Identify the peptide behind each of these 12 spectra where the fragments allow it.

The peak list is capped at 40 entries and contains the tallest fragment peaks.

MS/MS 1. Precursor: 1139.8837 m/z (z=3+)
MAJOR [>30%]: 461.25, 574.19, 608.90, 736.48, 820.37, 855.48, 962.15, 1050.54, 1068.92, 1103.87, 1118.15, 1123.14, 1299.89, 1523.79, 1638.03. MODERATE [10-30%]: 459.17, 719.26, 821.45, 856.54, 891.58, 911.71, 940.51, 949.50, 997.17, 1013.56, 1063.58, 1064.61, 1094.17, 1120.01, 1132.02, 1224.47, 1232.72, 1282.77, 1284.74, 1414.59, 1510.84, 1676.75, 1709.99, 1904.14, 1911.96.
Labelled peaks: 461.25 [y4]; 719.26 [y6]; 820.37 [y7]; 1232.72 [y11]; 1709.99 [y15]; 1068.92 [y20^2]; 1118.15 [y21^2]; 1284.74 [y24^2]; 1013.56 [b8]; 1282.77 [b11]; 1638.03 [b15]; 1299.89 [b24^2]; 1414.59 [b26^2]; 821.45 [y7 iso1]
Rank 1: KM(ox)DAFIQYGIVAGVQAM(ox)QDSGLEITEENATR, probability 0.90
Intensity explained: 42% | Bond coverage: 11 of 30 | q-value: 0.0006

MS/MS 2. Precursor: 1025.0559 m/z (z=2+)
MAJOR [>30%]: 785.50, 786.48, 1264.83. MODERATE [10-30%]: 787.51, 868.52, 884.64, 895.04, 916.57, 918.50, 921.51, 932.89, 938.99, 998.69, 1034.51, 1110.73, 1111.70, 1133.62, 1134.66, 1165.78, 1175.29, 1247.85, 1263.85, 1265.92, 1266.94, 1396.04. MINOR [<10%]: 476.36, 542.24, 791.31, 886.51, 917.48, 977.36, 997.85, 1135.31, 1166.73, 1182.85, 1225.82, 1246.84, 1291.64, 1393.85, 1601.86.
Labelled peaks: 785.50 [y7]; 884.64 [y8]; 997.85 [y9]; 1110.73 [y10]; 1393.85 [y13]; 868.52 [b8]; 1165.78 [b11]; 1264.83 [b12]; 921.51 [b9-H2O]; 1246.84 [b12-H2O]; 1247.85 [b12-NH3]; 1111.70 [y10 iso1]; 1166.73 [b11 iso1]; 1265.92 [b12 iso1]
Rank 1: IDEGIQPDAILVPQQGVTR, probability 0.90
Intensity explained: 42% | Bond coverage: 6 of 18 | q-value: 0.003

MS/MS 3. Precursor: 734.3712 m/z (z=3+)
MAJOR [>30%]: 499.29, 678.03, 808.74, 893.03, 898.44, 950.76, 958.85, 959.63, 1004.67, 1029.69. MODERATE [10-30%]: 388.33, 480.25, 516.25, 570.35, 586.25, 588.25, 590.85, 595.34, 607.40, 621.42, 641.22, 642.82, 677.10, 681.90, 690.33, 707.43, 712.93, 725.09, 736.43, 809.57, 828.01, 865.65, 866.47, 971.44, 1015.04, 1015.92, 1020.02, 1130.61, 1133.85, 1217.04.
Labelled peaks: 388.33 [y3]; 516.25 [y4]; 1004.67 [y8]; 808.74 [y13^2]; 865.65 [y14^2]; 958.85 [y16^2]; 1015.04 [y17^2]; 677.10 [y17^3]; 586.25 [b6]; 971.44 [b17^2]; 499.29 [y4-NH3]; 898.44 [b16-H2O^2]
Rank 1: GDIDANAFQHKPYLDQQIK, probability 0.90
Intensity explained: 35% | Bond coverage: 8 of 18 | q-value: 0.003

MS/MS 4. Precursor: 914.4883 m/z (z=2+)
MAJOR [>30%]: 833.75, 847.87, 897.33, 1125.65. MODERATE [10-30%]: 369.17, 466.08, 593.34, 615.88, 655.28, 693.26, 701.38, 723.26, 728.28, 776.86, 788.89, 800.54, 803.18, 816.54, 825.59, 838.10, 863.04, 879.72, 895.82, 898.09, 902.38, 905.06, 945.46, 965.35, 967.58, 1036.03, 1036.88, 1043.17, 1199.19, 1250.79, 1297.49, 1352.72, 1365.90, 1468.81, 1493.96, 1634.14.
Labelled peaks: 1250.79 [y11]; 1297.49 [b12]
Rank 1: GHAAQLSQYNQVLASLK, probability 0.90
Intensity explained: 4% | Bond coverage: 2 of 16 | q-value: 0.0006

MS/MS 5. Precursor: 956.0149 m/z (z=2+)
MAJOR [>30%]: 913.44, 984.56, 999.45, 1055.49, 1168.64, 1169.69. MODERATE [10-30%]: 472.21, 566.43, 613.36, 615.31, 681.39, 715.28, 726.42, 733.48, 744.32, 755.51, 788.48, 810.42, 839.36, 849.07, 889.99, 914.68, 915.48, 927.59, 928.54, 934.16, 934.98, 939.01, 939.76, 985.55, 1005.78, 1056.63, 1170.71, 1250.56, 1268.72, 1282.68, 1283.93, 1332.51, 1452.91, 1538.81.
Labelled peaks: 913.44 [y8]; 984.56 [y9]; 1055.49 [y10]; 1168.64 [y11]; 927.59 [b8]; 1538.81 [b14]; 613.36 [b5-NH3]; 726.42 [b6-NH3]; 839.36 [b7-NH3]; 985.55 [y9 iso1]; 1056.63 [y10 iso1]
Rank 1: LQM(ox)QLIIAAPENISPEK, probability 0.90
Intensity explained: 44% | Bond coverage: 5 of 16 | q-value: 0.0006

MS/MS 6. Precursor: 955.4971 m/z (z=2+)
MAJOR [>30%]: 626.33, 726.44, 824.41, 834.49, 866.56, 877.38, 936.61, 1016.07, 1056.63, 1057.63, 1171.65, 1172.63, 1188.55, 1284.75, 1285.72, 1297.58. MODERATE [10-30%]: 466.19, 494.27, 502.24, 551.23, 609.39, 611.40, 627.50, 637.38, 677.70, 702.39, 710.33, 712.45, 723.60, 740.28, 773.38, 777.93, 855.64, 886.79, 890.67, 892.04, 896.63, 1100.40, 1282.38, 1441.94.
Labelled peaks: 502.24 [y4]; 702.39 [y6]; 1056.63 [y9]; 1171.65 [y10]; 1284.75 [y11]; 626.33 [b6]; 609.39 [b6-NH3]; 627.50 [b6 iso1]; 1057.63 [y9 iso1]; 1172.63 [y10 iso1]; 1285.72 [y11 iso1]
Rank 1: DQLLGVIDPEQAENQIK, probability 0.90
Intensity explained: 36% | Bond coverage: 5 of 16 | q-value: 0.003

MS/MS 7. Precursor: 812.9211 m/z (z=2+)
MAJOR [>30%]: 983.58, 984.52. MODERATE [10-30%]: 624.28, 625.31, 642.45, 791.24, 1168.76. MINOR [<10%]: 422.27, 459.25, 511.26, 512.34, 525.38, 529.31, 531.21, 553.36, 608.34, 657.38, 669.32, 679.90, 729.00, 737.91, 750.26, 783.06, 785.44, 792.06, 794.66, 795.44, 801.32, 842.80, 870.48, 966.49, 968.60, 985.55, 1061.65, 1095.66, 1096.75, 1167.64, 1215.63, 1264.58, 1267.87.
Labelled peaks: 459.25 [y4]; 657.38 [y6]; 983.58 [y9]; 1096.75 [y10]; 1167.64 [y11]; 529.31 [b6]; 642.45 [b7]; 968.60 [b10]; 966.49 [y9-NH3]; 511.26 [b6-H2O]; 512.34 [b6-NH3]; 624.28 [b7-H2O]; 625.31 [b7-H2O iso1]; 984.52 [y9 iso1]
Rank 1: DGATIAIPNDPTNLGR, probability 0.90
Intensity explained: 65% | Bond coverage: 5 of 15 | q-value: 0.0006

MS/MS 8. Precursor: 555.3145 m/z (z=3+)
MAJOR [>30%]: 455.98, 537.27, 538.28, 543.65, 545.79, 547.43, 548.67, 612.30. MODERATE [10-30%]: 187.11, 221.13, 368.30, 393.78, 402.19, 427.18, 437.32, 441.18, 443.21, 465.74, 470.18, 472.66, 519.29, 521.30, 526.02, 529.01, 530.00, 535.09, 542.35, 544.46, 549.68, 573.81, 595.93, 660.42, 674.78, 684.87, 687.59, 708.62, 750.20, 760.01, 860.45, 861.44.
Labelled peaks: 547.43 [y5]; 660.42 [y6]; 455.98 [y8^2]; 427.18 [y12^3]; 708.62 [y13^2]; 687.59 [b12^2]; 402.19 [y4-NH3]; 437.32 [b8-H2O^2]; 221.13 [a2]; 542.35 [a5]
Rank 1: TFHALALHIIQQGSK, probability 0.90
Intensity explained: 21% | Bond coverage: 6 of 14 | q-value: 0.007

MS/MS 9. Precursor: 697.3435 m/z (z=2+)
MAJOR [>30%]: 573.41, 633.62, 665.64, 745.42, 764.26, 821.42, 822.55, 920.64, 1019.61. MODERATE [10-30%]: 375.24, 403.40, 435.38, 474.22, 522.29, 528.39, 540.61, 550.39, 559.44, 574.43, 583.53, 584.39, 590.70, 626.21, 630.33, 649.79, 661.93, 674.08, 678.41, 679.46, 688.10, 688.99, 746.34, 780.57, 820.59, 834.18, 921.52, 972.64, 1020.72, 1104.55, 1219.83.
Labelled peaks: 403.40 [y3]; 550.39 [y4]; 764.26 [y6]; 821.42 [y7]; 920.64 [y8]; 1019.61 [y9]; 633.62 [y11^2]; 661.93 [y12^2]; 375.24 [b4]; 474.22 [b5]; 573.41 [b6]; 630.33 [b7]; 745.42 [b8]; 1104.55 [b11]; 746.34 [b8 iso1]; 921.52 [y8 iso1]; 1020.72 [y9 iso1]
Rank 1: AGVM(ox)VVGDVM(ox)LDR, probability 0.99
Intensity explained: 52% | Bond coverage: 10 of 12 | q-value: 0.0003

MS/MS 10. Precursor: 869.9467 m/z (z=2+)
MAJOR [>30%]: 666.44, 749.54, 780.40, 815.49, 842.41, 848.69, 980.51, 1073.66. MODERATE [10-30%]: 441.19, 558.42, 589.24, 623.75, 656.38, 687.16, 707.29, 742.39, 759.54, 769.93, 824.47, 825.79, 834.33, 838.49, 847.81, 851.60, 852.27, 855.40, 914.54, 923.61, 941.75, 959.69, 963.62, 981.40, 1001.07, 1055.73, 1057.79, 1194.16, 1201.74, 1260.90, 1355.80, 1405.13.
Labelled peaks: 441.19 [y3]; 666.44 [y5]; 780.40 [y6]; 980.51 [y8]; 769.93 [y14^2]; 759.54 [b8]; 959.69 [b10]; 1073.66 [b11]; 1055.73 [b11-H2O]; 981.40 [y8 iso1]
Rank 1: SLVVFGGVSINPQM(ox)M(ox)K, probability 0.90
Intensity explained: 29% | Bond coverage: 5 of 15 | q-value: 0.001

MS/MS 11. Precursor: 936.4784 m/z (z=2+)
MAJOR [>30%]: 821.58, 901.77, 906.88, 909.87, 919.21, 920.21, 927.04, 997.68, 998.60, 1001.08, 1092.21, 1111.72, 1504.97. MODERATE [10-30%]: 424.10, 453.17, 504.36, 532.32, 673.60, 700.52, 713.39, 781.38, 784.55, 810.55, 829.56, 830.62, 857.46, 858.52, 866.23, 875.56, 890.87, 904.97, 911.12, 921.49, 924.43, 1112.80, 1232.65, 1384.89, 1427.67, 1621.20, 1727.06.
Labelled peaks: 997.68 [y8]; 1111.72 [y9]; 532.32 [b5]; 875.56 [b8]; 857.46 [b8-H2O]; 1232.65 [b11-NH3]; 504.36 [a5]; 927.04 [precursor-H2O^2]; 998.60 [y8 iso1]; 1112.80 [y9 iso1]
Rank 1: APSLYQTNPNYLLYSK, probability 0.60

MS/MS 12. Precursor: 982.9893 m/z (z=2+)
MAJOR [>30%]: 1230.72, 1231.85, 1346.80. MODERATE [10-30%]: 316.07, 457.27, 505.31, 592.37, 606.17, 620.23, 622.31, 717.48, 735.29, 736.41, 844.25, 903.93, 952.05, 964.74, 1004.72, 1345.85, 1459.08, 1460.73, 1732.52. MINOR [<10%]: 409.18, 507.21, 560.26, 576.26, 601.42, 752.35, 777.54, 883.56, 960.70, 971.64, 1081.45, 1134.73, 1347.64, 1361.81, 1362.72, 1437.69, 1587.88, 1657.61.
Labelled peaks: 505.31 [y5]; 717.48 [y7]; 1587.88 [y15]; 844.25 [y16^2]; 606.17 [b5]; 1361.81 [b12]; 1460.73 [b13]; 1230.72 [b11-H2O]; 1231.85 [b11-H2O iso1]; 1362.72 [b12 iso1]
Rank 1: YDVDIDPETEAIVTIGSK, probability 0.90
Intensity explained: 42% | Bond coverage: 6 of 17 | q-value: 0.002

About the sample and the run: The digesting enzyme was trypsin. Fragmentation mode: CID. Fragment m/z values are accurate only to about 0.5.